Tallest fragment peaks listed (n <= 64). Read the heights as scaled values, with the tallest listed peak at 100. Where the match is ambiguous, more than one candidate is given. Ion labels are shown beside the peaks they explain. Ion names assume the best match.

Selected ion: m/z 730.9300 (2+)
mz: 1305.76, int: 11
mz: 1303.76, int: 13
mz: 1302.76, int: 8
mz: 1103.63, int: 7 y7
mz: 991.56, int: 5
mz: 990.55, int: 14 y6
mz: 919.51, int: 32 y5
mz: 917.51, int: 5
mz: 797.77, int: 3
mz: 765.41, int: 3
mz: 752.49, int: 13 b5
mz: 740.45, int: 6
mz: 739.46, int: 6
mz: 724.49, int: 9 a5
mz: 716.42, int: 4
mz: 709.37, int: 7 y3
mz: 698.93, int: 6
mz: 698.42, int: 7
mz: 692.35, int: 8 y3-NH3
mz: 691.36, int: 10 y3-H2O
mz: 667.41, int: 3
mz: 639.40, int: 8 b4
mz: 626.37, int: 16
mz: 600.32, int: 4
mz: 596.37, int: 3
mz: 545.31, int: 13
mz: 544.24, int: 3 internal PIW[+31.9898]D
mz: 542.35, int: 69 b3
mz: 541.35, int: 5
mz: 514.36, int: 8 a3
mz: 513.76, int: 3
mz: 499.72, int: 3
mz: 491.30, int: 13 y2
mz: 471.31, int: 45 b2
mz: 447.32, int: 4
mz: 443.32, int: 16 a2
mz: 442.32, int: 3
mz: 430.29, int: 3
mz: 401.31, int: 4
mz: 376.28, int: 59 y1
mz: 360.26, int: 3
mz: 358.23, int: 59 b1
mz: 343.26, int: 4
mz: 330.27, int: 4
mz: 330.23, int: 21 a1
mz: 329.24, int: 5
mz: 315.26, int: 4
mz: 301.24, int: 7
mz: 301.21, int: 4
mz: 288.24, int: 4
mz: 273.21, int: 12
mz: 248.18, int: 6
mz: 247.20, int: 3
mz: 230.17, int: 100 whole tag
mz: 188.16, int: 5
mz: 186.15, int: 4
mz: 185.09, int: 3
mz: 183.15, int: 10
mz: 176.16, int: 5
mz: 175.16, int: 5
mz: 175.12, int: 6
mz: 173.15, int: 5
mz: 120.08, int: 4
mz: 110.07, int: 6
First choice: [+229.1629]-QLAPIW[+31.9898]DK[+229.1629]
Chance of being right: 90%
Modified residues: a TMT 6/10/11-plex tag on the N-terminus, dioxidation on W6 and a TMT 6/10/11-plex tag on K8
Molecular formula: C62[13C]8H111N13[15N]2O18
Mass error: +0.9 ppm
Share of listed intensity explained: 66%
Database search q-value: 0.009
Source protein: Protein disulfide-isomerase (P4hb, P04785)
Organism: Rattus norvegicus
Precursor neutral mass: 1459.845 Da
Stretches of unproven order: none

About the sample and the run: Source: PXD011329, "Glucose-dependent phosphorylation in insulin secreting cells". Origin (species): Rattus norvegicus. Sample details: strain: INS-1E; material: cell lysate; medium: Krebs-Ringer bicarbonate HEPES buffer; multiplexed conditions: high glucose 16.7 mM and low glucose 2.5 mM at 5, 30 and 60 min. Proteolysis was carried out with trypsin. Acquisition instrument: LTQ Orbitrap Elite.